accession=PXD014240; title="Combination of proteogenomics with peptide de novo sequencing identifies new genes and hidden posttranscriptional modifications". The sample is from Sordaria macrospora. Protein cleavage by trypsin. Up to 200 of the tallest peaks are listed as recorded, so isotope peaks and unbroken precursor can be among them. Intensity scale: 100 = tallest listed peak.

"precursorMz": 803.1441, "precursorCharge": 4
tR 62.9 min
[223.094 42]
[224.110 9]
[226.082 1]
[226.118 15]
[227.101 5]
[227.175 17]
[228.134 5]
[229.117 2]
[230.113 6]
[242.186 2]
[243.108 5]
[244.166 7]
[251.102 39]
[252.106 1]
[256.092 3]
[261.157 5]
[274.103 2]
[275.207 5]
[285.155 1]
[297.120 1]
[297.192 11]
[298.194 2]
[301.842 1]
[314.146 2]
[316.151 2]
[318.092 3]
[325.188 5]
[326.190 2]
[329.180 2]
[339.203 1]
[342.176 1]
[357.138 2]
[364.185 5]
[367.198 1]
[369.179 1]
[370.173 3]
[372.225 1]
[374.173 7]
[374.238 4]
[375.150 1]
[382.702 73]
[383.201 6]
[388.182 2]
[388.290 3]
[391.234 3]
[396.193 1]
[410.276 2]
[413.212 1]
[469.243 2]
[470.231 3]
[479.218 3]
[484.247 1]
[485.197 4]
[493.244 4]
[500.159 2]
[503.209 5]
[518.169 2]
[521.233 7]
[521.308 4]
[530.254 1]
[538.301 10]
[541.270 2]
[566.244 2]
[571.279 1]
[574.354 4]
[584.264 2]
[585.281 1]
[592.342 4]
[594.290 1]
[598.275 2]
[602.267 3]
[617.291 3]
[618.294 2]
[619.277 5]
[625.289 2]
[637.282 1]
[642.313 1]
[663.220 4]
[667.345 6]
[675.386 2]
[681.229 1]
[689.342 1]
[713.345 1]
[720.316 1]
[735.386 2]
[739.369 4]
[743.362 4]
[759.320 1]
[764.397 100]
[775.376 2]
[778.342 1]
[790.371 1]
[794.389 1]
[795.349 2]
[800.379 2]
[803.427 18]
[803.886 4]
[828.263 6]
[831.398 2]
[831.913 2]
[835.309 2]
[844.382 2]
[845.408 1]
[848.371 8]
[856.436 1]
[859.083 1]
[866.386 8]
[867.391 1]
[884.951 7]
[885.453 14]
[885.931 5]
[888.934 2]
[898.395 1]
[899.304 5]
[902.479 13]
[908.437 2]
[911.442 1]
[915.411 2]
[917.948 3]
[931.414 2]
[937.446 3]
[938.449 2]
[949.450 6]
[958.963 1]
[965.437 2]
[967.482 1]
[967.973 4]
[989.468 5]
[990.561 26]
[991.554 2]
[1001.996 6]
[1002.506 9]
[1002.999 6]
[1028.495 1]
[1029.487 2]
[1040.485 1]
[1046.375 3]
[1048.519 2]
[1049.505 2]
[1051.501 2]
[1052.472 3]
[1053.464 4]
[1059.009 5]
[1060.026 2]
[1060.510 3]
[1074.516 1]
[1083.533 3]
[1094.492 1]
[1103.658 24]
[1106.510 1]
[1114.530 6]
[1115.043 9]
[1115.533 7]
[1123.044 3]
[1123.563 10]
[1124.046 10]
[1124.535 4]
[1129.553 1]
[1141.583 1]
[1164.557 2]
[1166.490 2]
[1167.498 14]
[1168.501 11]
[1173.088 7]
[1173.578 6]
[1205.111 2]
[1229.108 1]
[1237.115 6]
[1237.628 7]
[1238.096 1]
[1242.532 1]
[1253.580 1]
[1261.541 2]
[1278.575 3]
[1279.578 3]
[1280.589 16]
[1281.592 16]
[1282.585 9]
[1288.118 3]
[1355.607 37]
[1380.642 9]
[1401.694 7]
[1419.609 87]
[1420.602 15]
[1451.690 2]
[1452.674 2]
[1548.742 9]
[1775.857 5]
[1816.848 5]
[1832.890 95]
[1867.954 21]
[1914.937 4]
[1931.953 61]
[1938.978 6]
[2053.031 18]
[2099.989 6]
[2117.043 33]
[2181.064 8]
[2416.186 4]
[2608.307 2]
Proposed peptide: SYIDSATGAVQNAVGNIM(ox)GNRGDQAEGELKK
Confidence in the match: almost certain
Chemical formula: C132H217N41O50S
Error: +1.7 ppm
Explained intensity: 32%
Bonds covered: 19 of 30
Organism: Sordaria macrospora
Neutral mass: 3208.547 Da
Interpreted peaks: 275.207 = y2, 388.290 = y3, 574.354 = y5, 902.479 = y8, 1401.694 = y13, 831.398 = y15(2+), 1775.857 = y16, 1832.890 = y17, 1931.953 = y18, 1001.996 = y19(2+), 2117.043 = y20, 1059.009 = y20(2+), 1123.044 = y21(2+), 949.450 = y28(3+), 251.102 = b2, 364.185 = b3, 479.218 = b4, 566.244 = b5, 637.282 = b6, 795.349 = b8, 866.386 = b9, 965.437 = b10, 1278.575 = b13, 1548.742 = b16, 885.453 = y8-NH3, 908.437 = y17-NH3(2+), 1867.954 = y18-CH4SO, 1914.937 = y18-NH3, 2053.031 = y20-CH4SO, 2099.989 = y20-NH3, 1114.530 = y21-NH3(2+), 619.277 = b6-H2O, 720.316 = b7-H2O, 848.371 = b9-H2O, 1261.541 = b13-NH3, 228.134 = internal GAV, 230.113 = internal ATG, 256.092 = internal DSA-H2O, 274.103 = internal DSA, 285.155 = internal NAV, 314.146 = internal QNA, 316.151 = internal IDS, 329.180 = internal TGAV, 342.176 = internal VQN, 375.150 = internal DSAT, 413.212 = internal AVQN, 252.106 = b2 iso1, 867.391 = b9 iso1, 1002.506 = y19(2+) iso1
Further peaks fit a co-eluting peptide: GPAVLDDFTASYGYK, 2+, precursor 802.38. Ions: 226.118 = b3, 325.188 = b4, 367.198 = y3, 617.291 = y5, 1166.490 = y10, 1279.578 = y11